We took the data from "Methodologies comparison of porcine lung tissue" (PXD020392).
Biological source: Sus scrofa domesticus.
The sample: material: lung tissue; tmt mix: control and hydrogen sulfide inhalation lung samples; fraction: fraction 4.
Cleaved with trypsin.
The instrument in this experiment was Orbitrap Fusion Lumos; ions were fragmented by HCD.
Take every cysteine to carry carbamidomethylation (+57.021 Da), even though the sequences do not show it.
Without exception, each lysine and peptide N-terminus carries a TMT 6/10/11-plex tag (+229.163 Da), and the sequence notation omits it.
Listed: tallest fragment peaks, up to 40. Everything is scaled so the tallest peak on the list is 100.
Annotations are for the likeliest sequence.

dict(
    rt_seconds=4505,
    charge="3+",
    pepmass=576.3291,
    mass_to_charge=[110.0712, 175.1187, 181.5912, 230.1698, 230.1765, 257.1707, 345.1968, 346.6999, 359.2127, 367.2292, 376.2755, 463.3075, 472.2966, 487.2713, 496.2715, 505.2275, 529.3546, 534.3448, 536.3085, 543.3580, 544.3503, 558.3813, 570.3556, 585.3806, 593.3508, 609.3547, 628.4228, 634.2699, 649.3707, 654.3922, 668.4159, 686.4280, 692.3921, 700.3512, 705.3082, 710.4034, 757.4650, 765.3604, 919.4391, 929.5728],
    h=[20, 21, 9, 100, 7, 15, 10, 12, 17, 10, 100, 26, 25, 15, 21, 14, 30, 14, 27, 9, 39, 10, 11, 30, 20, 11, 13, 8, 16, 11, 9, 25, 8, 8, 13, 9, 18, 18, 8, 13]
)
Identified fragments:
y1 +K: 376.2755
y2++ +H: 257.1707
y3 +G: 570.3556
b1 +E: 359.2127
b2 +L: 472.2966
b3 +L: 585.3806
b4 +T: 686.4280
b4-H2O: 668.4159
Imm-H: 110.0712
tag ion: 230.1698
Potential peptides: {"ELLTPSEGTGHK": "secure, 99%"}
Modified residues: only the fixed ones | Monoisotopic mass: 1725.9667 Da | Error: -0.7 ppm | Share of listed intensity explained: 44% | Cleavages seen: 7 of 11 | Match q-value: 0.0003 | Organism: Sus scrofa | Measured neutral mass: 1725.965 Da | Residues the ladder does not order: P5-T9